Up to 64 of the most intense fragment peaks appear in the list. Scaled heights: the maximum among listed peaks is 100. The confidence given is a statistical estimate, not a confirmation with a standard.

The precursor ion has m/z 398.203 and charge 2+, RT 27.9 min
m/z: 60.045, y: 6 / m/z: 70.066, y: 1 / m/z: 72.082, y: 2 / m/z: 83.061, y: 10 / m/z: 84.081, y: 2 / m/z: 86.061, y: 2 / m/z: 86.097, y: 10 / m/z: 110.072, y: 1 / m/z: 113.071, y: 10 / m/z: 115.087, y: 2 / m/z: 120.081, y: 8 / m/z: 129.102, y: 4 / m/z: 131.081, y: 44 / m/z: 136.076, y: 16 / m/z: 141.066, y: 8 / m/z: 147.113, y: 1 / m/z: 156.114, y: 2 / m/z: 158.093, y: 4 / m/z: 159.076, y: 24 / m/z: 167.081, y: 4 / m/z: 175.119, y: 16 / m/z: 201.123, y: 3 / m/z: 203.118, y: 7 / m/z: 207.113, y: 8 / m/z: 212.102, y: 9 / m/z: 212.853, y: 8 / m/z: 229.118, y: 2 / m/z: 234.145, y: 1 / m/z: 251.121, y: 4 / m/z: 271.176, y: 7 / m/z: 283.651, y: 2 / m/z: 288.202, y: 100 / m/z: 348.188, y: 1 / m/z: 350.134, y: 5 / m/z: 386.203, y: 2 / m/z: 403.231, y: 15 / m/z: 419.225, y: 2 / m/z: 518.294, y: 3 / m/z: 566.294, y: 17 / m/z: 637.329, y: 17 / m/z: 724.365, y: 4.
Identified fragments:
| m/z | ion |
|---|---|
| 60.045 | immonium S |
| 86.097 | immonium L/I |
| 131.081 | a2 |
| 136.076 | immonium Y |
| 141.066 | b2-H2O |
| 158.093 | y1-NH3 |
| 159.076 | b2 |
| 175.119 | y1 |
| 201.123 | internal DI-CO |
| 212.102 | b3-H2O |
| 229.118 | internal DI |
| 271.176 | y2-NH3 |
| 283.651 | y4²⁺ |
| 288.202 | y2 |
| 350.134 | internal AYD |
| 386.203 | y3-NH3 |
| 403.231 | y3 |
| 566.294 | y4 |
| 637.329 | y5 |
| 724.365 | y6 |
Sequence: ASAYDIR [0.99]
Chemical formula: C34H54N10O12; Calculated mass: 794.3923 Da; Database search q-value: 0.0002

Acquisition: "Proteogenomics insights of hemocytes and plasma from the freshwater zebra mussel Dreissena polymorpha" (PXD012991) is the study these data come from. Origin (species): Dreissena polymorpha. Enzyme used for proteolysis: trypsin. MS/MS acquired on Q Exactive.